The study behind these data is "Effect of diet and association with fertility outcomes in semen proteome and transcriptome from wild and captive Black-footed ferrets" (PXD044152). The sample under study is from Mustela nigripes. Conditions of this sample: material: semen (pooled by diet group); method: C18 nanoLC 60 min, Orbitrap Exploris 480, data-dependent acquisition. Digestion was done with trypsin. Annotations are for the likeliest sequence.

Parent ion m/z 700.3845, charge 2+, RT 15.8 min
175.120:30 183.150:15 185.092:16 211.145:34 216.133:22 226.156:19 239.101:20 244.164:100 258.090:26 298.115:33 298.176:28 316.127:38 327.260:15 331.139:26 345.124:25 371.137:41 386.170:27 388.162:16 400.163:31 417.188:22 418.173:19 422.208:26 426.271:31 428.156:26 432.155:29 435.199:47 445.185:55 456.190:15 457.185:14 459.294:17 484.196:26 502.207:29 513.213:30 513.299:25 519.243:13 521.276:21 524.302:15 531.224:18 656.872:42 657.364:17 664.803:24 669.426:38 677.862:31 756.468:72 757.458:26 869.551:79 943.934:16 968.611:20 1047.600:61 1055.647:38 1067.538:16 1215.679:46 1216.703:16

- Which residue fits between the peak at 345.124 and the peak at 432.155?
  Gap of 87.031 observed, consistent with residue mass 87.032 for serine (S).

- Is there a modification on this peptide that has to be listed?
  Yes - carbamidomethylation on C3.

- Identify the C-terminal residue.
  Lysine, K.

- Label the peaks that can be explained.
  y(2) (244.164) | y(4) (459.294) | y(6) (669.426) | y(7) (756.468) | y(8) (869.551) | y(9) (968.611) | y(10) (1055.647) | y(11) (1215.679) | y(12)++ (656.872) | b(2) (185.092) | b(3) (345.124) | b(4) (432.155) | b(5) (531.224) | y(2)-H2O (226.156) | y(8)-H2O++ (426.271) | b(5)-H2O (513.213) | internal LSP (298.176)

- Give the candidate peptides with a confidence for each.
  SPC(+57.02)SVLSPISKPK - high, 99%

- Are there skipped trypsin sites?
  Zero.

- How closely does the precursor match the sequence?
  From the calculated m/z, 700.3843, an error of +0.3 ppm follows.